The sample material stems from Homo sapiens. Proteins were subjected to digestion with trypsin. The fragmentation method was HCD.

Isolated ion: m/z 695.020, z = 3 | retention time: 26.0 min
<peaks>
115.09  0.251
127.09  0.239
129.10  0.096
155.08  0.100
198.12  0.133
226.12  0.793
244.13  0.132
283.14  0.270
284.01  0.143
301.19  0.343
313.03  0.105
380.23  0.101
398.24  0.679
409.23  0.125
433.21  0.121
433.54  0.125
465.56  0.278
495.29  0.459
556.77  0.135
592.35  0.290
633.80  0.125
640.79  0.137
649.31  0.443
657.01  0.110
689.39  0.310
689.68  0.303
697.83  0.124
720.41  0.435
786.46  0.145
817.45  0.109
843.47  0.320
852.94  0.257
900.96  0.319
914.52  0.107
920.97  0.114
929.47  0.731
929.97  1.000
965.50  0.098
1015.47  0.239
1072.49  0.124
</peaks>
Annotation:
  301.19 y3
  398.24 y4
  495.29 y5
  592.35 y6
  689.39 y7
  786.46 y8
  843.47 y9
  900.96 y18²⁺
  929.47 y19²⁺
  226.12 b2
  283.14 b3
  556.77 b11²⁺
  649.31 b13²⁺
  697.83 b14²⁺
  129.10 y1-H2O
  920.97 y19-NH3²⁺
  640.79 b13-NH3²⁺
  198.12 a2
  127.09 int GP-CO
  155.08 int GP
  929.97 y19²⁺ 13C
Suggested sequence: PQGPPQQGGHQQGPPPPPPGK
ID confidence: high, 99%
Modifications: none
Monoisotopic mass: 2082.0395 Da
Intensity explained: 69%
Bond coverage: 10 of 20
Species: Homo sapiens
Observed mass: 2082.038 Da